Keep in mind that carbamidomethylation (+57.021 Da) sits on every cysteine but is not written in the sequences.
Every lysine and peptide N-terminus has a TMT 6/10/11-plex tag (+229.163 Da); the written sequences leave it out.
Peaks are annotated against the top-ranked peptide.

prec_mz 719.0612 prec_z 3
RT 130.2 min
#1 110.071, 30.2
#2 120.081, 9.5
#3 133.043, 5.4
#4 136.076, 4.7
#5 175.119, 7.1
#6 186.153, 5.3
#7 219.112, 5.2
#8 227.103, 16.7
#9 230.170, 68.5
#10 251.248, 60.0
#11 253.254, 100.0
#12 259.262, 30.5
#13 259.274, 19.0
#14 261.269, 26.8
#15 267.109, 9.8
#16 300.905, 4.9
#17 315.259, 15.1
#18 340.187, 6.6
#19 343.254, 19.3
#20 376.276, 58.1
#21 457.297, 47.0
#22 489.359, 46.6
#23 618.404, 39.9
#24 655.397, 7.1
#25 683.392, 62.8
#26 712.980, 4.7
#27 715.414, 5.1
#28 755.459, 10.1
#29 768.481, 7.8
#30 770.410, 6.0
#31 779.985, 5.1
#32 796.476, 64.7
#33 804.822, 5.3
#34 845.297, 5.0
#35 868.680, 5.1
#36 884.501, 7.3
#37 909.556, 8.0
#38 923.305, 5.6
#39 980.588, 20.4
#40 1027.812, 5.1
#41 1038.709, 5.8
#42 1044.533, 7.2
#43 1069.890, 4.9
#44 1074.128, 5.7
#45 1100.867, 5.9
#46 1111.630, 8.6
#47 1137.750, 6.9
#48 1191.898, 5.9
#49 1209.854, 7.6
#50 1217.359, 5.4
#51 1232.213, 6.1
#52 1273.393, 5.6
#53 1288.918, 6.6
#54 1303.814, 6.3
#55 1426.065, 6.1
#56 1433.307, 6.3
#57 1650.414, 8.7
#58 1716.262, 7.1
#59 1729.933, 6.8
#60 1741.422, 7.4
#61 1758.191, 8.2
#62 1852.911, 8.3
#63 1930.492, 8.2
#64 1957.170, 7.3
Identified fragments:
ion	m/z
y1	376.28
y2	489.36
y3	618.40
y4	755.46
y5	884.50
y6	1044.53
b1	343.25
b2	457.30
b4	683.39
b5	796.48
b6	909.56
b7	980.59
b8	1111.63
a1	315.26
a4	655.40
a5	768.48
internal PE	227.10
internal EH	267.11
internal PEL	340.19
imm H	110.07
imm C(cam)	133.04
tag ion	230.17
Best hit: INPELIAMCEHEIK
Confidence in the match: 0.99
Also possible: n/a
Modifications: only the fixed ones | Mass error: +1.6 ppm | Backbone bonds with an ion: 12 of 13 | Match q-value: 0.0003 | Residues the ladder does not order: P3-E4

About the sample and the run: Organism(s): Mytilus galloprovincialis. The sample: material: oocytes; multiplexed conditions: seawater control, DMSO 1.5 M, ethylene glycol 1.5 M, each cryoprotectant with flash freezing or monitored slow freezing; fraction: 4. The proteins had been digested by trypsin. Instrument of acquisition: LTQ Orbitrap Elite.